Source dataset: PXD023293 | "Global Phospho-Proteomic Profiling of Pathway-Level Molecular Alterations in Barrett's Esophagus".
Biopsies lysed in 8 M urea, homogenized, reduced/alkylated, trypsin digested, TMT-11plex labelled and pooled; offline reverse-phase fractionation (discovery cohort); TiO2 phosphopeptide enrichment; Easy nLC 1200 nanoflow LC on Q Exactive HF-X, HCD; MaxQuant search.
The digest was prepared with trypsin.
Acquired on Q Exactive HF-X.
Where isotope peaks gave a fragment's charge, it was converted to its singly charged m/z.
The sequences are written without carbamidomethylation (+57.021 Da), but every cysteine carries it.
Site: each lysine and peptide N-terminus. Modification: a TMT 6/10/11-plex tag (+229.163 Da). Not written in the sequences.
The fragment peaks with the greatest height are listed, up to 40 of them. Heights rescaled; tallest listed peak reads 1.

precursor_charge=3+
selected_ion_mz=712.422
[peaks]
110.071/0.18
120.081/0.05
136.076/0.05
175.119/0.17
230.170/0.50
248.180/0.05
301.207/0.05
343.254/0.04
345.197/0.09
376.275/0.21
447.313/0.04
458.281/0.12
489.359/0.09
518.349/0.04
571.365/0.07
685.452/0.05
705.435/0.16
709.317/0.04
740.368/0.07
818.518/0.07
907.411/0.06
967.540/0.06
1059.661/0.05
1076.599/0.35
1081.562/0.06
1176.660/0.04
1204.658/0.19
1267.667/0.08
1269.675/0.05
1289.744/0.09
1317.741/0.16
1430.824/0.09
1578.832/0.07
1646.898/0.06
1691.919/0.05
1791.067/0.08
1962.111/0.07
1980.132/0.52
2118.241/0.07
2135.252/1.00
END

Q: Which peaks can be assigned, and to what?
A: y1 = 376.275, y2 = 489.359, y4 = 705.435, y5 = 818.518, y7 = 1059.661, y12 = 1791.067, b1 = 345.197, b6 = 1076.599, b7 = 1204.658, b8 = 1317.741, b9 = 1430.824, b11 = 1646.898, a7 = 1176.660, a8 = 1289.744, p = 2135.252, whole tag = 230.170

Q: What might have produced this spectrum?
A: {"DATSKDQLISELK": "99%"}

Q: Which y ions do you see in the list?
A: y1, y2, y4, y5, y7 and y12.

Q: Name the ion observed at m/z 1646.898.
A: At m/z 1646.898 the ion is b11, which denotes the first 11 residues (DATSKDQLISE), charge 1+.

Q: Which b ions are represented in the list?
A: b1, b6, b7, b8, b9 and b11.